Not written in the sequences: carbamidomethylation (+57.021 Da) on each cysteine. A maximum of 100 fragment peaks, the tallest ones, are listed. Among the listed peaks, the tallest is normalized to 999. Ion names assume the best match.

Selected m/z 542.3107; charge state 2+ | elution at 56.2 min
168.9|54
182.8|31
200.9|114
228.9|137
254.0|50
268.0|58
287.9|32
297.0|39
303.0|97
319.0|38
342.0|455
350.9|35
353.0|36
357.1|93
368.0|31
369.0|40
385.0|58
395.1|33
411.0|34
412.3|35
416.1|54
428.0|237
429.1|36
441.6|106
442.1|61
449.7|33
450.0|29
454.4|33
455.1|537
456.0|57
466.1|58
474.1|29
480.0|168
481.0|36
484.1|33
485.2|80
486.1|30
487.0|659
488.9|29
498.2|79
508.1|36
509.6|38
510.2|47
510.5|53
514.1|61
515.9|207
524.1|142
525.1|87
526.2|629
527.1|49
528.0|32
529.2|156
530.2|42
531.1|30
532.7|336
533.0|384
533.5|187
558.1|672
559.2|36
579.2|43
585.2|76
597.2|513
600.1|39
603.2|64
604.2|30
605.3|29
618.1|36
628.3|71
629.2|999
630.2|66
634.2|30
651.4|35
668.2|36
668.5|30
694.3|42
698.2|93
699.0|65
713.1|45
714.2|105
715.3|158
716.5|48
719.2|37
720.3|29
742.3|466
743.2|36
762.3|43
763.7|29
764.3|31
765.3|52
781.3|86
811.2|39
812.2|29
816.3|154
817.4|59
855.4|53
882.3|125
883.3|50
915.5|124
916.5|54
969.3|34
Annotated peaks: 319.0 [y3], 487.0 [y5], 558.1 [y6], 629.2 [y7], 742.3 [y8], 855.4 [y9], 428.0 [y9(2+)], 485.2 [y10(2+)], 228.9 [b2], 342.0 [b3], 455.1 [b4], 526.2 [b5], 597.2 [b6], 694.3 [b7], 765.3 [b8], 508.1 [b5-H2O], 579.2 [b6-H2O], 200.9 [a2], 533.0 [precursor-H2O(2+)], 456.0 [b4 13C], 527.1 [b5 13C], 559.2 [y6 13C], 630.2 [y7 13C], 743.2 [y8 13C]
Best hit: DLLLAAPAGSR (secure)
Modified residues: none | Formula: C47H82N14O15 | Calculated mass: 1082.6084 Da | Error: -1.4 ppm | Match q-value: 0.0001 | Measured neutral mass: 1082.607 Da

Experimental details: The sample was prepared from Rhizobium cf. leguminosarum. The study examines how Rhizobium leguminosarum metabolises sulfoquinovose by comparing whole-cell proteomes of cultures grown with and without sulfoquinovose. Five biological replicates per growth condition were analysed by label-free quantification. Digest: trypsin. Instrument and fragmentation method: LTQ Orbitrap Elite, CID. MS2 resolution: low (0.5 m/z tolerance).